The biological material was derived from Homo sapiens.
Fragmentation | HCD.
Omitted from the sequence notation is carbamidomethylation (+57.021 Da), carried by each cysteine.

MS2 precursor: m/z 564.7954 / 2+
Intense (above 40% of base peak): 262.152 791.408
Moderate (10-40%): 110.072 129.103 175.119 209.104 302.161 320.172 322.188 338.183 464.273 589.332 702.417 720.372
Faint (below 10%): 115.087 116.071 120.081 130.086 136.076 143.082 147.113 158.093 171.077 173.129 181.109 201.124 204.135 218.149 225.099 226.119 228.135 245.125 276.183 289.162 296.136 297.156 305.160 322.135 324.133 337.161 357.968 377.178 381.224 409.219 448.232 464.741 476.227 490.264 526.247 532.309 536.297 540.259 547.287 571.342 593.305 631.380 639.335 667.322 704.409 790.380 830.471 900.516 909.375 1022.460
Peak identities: {"175.119": "y1 +R", "262.152": "y2 +S", "377.178": "y3 +D", "490.264": "y4 +I", "589.332": "y5 +V", "720.372": "y6 +M", "791.408": "y7 +A", "464.741": "y8++ +H", "201.124": "b2 +LS", "338.183": "b3 +H", "409.219": "b4 +A", "540.259": "b5 +M", "639.335": "b6 +V", "320.172": "b6++", "158.093": "y1-NH3", "245.125": "y2-NH3", "173.129": "a2", "381.224": "a4", "181.109": "internal HA-CO", "209.104": "internal HA", "225.099": "internal SH", "296.136": "internal SHA", "110.072": "imm. H"}
Match: LSHAMVIDSR
Confidence: 0.99
Chemical formula: C47H81N15O15S
Error: +0.5 ppm
Share of listed intensity explained: 60%
Bond coverage: 8 of 9
Precursor neutral mass: 1127.576 Da
Stretches of unproven order: L1-S2